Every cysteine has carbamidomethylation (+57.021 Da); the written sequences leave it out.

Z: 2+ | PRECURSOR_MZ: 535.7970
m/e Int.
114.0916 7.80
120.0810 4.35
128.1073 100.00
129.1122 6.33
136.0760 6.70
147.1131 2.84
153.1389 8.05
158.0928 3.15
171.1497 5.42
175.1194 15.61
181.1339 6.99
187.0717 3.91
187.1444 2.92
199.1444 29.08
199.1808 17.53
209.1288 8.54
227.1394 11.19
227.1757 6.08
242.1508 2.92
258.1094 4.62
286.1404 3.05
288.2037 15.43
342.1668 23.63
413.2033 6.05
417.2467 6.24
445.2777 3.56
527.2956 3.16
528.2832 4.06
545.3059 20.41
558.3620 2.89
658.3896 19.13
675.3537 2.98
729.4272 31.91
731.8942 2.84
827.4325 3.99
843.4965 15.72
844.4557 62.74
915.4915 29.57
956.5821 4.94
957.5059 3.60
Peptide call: (ac)-LADALQELR [high]
Mods: acetylation on the N-terminus; Formula: C46H79N13O16; Explained intensity: 79%; Bonds covered: 8 of 8; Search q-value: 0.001; Organism: Homo sapiens; Observed mass: 1069.579 Da
Fragment ions:
128.1073  a1
129.1122  imm. R
158.0928  y1-17
175.1194  y1
187.0717  internal AD
199.1444  a2
209.1288  b2-18
227.1394  b2
242.1508  internal LQ
258.1094  internal QE
288.2037  y2
342.1668  b3
413.2033  b4
417.2467  y3
527.2956  y4-18
528.2832  y4-17
545.3059  y4
658.3896  y5
729.4272  y6
827.4325  y7-17
844.4557  y7
915.4915  y8

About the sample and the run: The sample analysed here came from Homo sapiens. Cells grown 72 h, crosslinked with DTBP, lysed in RIPA, cell bodies washed off, adhesion complexes scraped, acetone-precipitated, in-gel trypsin digested; nanoLC-MS/MS (UltiMate 3000, Q Exactive HF, 60 min gradient), Mascot/Scaffold spectral counting. Sample conditions: material: integrin adhesion complexes from keratinocytes; time: 72 h culture; extract: DTBP-crosslinked integrin adhesion complex isolation, in-gel trypsin digestion. For digestion, trypsin was used. The instrument in this experiment was Q Exactive HF.